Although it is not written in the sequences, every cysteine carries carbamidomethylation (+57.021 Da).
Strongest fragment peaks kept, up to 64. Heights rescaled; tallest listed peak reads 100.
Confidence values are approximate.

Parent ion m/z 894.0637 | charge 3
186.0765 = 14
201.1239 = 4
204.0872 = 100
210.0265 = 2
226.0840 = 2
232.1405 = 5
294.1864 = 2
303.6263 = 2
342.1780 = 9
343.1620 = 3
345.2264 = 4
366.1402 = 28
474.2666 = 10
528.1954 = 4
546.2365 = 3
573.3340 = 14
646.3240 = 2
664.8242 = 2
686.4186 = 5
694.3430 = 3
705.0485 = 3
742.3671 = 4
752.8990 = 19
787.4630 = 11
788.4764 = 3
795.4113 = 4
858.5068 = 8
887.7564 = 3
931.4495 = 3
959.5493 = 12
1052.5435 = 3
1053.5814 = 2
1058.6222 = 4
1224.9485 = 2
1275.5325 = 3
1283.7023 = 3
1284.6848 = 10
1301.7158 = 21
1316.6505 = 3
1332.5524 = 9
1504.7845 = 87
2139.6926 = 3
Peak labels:
232.14	y2
345.23	y3
474.27	y4
573.33	y5
686.42	y6
787.46	y7
858.51	y8
959.55	y9
1058.62	y10
343.16	b3
226.08	b2-H2O
186.08	ox HexNAc-H2O
204.09	ox HexNAc
366.14	ox HexHexNAc
528.20	ox Hex2HexNAc
752.90	Y1++
1301.72	Y0
1504.78	Y1
201.12	VT internal
Likeliest peptide: EN(HexNAc2Hex6)VTATLVELGR
Assignment confidence: very likely
Precursor error: -1.9 ppm | Bonds covered: 9 of 11 | Stretches of unproven order: E1-N2, G11-R12

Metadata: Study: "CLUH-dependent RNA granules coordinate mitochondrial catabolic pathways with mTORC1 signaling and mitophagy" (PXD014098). Organism of origin: Mus musculus. The study asks how the mRNA-binding protein CLUH organises mitochondrial metabolism in liver cells in response to nutrients. Label-free proteomics compared primary hepatocytes from liver-specific Cluh knockout mice and wild-type littermates, under basal glucose-rich medium and after 2 h of HBSS starvation. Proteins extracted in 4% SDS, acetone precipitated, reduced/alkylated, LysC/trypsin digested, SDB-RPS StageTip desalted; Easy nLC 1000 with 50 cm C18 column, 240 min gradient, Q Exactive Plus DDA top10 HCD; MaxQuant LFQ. Sample conditions: material: primary hepatocytes; genotype: liver-specific Cluh knockout. Enzymatic digestion was performed using trypsin. The technique used to fragment the peptides was HCD.